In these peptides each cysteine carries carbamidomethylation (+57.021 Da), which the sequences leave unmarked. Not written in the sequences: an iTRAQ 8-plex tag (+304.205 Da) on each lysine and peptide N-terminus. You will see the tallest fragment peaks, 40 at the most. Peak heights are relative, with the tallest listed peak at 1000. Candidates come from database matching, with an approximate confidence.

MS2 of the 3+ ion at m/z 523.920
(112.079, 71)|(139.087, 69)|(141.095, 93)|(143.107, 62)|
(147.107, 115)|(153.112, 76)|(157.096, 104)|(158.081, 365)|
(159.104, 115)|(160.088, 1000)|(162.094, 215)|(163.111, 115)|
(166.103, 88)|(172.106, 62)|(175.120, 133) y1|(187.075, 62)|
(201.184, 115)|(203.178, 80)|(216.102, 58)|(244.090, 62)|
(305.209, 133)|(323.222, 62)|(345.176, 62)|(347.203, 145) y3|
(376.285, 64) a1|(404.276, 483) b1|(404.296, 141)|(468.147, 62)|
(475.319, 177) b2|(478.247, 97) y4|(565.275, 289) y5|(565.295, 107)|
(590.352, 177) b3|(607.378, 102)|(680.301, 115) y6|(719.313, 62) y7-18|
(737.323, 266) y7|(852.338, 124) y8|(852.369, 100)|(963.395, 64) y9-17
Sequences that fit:
  VADQDGDSMATR | 0.99
PTMs: only the fixed ones
Theoretical neutral mass: 1568.7407 Da
Intensity explained: 37%
Organism: Mus musculus
Measured neutral mass: 1568.738 Da
Residues whose order the peaks leave open: A10-T11

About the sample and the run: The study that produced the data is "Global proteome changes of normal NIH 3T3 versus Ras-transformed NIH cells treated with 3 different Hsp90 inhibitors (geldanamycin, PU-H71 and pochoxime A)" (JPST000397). Organism of origin: Mus musculus. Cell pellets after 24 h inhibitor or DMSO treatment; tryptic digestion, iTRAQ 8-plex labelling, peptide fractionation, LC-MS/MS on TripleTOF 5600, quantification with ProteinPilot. The sample was digested using trypsin. Acquisition was done on TripleTOF 5600.